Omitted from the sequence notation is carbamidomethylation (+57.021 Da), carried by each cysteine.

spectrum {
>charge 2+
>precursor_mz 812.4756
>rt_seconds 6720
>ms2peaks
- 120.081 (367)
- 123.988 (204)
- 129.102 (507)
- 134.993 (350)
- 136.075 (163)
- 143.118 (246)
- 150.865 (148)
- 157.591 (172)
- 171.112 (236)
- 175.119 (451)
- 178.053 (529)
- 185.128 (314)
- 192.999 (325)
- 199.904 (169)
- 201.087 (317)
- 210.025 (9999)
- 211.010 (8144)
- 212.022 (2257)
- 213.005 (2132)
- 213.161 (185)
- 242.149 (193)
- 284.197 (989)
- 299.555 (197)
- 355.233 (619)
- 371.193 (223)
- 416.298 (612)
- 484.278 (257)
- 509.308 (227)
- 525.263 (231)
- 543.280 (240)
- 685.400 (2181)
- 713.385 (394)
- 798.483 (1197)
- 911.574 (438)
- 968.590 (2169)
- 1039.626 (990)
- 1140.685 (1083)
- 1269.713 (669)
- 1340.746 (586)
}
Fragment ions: 175.12 (y1 +R) | 416.30 (y3 +KL) | 685.40 (y6 +PGD) | 798.48 (y7 +I) | 911.57 (y8 +I) | 968.59 (y9 +G) | 1039.63 (y10 +A) | 1140.69 (y11 +T) | 1269.71 (y12 +E) | 1340.75 (y13 +A) | 171.11 (b2 +GL) | 284.20 (b3 +I) | 355.23 (b4 +A) | 484.28 (b5 +E) | 713.39 (b8 +TAG) | 143.12 (a2) | 242.15 (AGI internal)
Match: GLIAETAGIIPGDKLR [near certain]
Error: +0.7 ppm | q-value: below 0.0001 | Measured neutral mass: 1622.937 Da

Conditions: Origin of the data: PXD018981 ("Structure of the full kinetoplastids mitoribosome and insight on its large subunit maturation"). The study covers Leishmania tarentolae and Trypanosoma cruzi cruzi. Peptides were produced with trypsin as the protease. MS/MS on Q Exactive, fragmentation by HCD.